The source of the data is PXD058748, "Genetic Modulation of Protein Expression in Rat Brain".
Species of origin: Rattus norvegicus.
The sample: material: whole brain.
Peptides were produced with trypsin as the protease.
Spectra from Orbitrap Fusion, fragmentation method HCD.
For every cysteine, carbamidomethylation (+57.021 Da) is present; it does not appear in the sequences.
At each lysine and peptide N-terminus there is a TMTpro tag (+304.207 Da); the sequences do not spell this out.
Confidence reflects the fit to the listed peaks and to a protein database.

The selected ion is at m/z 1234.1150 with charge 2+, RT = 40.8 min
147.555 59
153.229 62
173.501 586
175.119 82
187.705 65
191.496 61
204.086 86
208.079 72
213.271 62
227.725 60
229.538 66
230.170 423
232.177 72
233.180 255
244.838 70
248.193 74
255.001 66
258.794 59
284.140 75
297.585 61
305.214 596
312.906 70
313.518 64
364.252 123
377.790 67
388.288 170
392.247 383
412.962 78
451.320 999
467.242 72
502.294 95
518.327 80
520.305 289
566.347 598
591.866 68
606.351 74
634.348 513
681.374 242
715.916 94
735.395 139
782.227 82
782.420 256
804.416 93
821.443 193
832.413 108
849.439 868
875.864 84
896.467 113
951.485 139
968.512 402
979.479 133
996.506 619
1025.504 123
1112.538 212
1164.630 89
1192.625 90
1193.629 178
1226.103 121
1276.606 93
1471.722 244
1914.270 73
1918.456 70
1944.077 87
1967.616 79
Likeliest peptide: SQNTNFPVYSENTDDK, 99%
PTMs: only the fixed ones | Calculated monoisotopic mass: 2466.2160 Da | Error: -0.2 ppm | Bond coverage: 14 of 15 | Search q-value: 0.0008 | Species: Rattus norvegicus | Stretches of unproven order: P7-V8
Labelled peaks: y1 at 451.320; y2 at 566.347; y3 at 681.374; y4 at 782.420; y5 at 896.467; y6 at 1025.504; y7 at 1112.538; y10 at 1471.722; b1 at 392.247; b2 at 520.305; b3 at 634.348; b4 at 735.395; b5 at 849.439; b6 at 996.506; b8 at 1192.625; b2-18 at 502.294; b5-17 at 832.413; b6-17 at 979.479; a1 at 364.252; a3 at 606.351; a5 at 821.443; a6 at 968.512; a8 at 1164.630; intact tag at 305.214